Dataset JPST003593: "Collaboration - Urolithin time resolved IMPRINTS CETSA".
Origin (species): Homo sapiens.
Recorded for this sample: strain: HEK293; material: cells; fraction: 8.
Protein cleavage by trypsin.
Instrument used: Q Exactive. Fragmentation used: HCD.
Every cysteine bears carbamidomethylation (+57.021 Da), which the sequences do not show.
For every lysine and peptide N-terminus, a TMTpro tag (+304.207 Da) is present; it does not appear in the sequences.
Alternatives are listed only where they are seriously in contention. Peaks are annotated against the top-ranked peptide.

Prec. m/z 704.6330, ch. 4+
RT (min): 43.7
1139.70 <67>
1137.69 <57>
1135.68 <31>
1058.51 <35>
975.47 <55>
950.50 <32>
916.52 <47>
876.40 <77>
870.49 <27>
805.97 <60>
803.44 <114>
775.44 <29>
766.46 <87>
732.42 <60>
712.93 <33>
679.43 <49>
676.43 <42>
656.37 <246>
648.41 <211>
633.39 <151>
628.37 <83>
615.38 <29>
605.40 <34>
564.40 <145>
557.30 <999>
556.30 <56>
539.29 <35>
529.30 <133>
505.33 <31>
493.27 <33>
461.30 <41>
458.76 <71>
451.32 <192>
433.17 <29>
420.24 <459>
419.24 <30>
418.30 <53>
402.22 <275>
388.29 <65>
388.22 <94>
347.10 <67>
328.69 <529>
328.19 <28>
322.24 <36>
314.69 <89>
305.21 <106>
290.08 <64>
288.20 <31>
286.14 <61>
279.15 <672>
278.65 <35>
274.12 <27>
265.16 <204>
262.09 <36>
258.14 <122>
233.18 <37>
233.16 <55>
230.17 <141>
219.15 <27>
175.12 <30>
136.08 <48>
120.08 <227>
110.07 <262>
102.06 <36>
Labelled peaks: 557.30: b2; 279.15: b2(2+); 328.69: b3(2+); 420.24: b1; 402.22: b4(2+); 110.07: imm. H; 656.37: b3; 120.08: imm. F; 648.41: y6(2+); 451.32: y1; 564.40: y2; 529.30: a2; 803.44: b4; 305.21: cleaved tag; 766.46: y4; 628.37: a3; 458.76: b5(2+); 347.10: internal-CEG; 290.08: internal-CE; 805.97: y9(2+); 732.42: internal-PKSD; 679.43: y3; 916.52: b5; 102.06: imm. E; 262.09: internal-CE-CO; 539.29: b2-H2O; 712.93: y7(2+); 950.50: y11(2+); 775.44: a4; 870.49: y10(2+); 274.12: internal-LC
Likeliest peptide: DHVFLCEGEEPKSDLK (near certain, 99%)
Precursor error: -0.5 ppm; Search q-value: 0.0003; From protein: Jupiter microtubule associated homolog 2 (JPT2, Q9H910); Position in protein: 113-128; Protein's organism: Homo sapiens; Order not shown by the fragments: G8-E9, P11-K12